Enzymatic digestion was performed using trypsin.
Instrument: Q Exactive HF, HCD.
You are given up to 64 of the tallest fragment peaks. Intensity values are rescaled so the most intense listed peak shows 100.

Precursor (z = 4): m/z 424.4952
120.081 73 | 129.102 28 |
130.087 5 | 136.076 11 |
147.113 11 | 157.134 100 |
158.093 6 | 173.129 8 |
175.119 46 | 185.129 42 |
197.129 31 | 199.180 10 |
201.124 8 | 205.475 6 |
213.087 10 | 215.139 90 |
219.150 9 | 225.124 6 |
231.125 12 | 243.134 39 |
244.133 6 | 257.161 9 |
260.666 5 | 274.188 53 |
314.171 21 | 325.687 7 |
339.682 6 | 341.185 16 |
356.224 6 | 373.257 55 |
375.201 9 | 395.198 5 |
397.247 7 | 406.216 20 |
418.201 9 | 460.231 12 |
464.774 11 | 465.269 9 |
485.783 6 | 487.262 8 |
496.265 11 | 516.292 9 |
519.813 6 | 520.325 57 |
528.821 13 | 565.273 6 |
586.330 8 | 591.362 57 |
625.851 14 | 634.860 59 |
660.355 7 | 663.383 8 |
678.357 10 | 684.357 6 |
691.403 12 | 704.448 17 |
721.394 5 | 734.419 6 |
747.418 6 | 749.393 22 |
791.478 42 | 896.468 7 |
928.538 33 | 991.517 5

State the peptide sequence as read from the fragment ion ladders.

Precursor (4+) at m/z 424.4952: neutral mass 1693.952 Da.

y series, C-terminal end first, starting from the mass of water plus a proton (19.018):
y1 175.119: +156.101 = R
y2 274.188: +99.069 = V
y3 373.257: +99.069 = V
y4 520.325: +147.068 = F
y5 591.362: +71.037 = A
y6 704.448: +113.086 = L/I
y7 791.478: +87.030 = S
y8 928.538: +137.060 = H
The last y ion falls 766.42 short of MH+, which corresponds to residues not identified by this step

b ladder, read from the N-terminal end, beginning with a proton (1.007):
b2 185.129: +184.122 = a mass that would fit A + L/I
b3 314.171: +129.042 = E
b? 991.517: +677.346 = residues not identified by this step

Across the two ladders, b 314.171 to the complement of y 928.538: 453.26 = residues not identified by this step

Combined: <184.122>E<453.26>HSLAFVVR. These steps give only the mass of each gap. L is written for L/I.

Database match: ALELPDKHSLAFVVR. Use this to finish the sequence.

- AL: calculated 184.121, observed 184.122
- LPDK: calculated 453.259, observed 453.26
Calculated mass 1693.952 Da; observed 1693.952 Da.

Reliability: near certain
Assignments: y1 175.119, y2 274.188, y3 373.257, y4 520.325, y4++ 260.666, y5 591.362, y6 704.448, y7 791.478, y8 928.538, y8++ 464.774, y9++ 528.821, y10++ 586.330, y11++ 634.860, y12++ 691.403, b2 185.129, b3 314.171, b9 991.517, b9++ 496.265, y1-NH3 158.093, y2-NH3 257.161, y9-H2O++ 519.813, y11-H2O++ 625.851, y13-NH3++ 747.418, b9-H2O++ 487.262, a2 157.134, internal SL-CO 173.129, internal SL 201.124, internal PD 213.087, internal LE-CO 215.139, internal LE-H2O 225.124, internal LE 243.134, internal PDK 341.185, internal PDKHS 565.273, internal PDKHSL 678.357, immonium F 120.081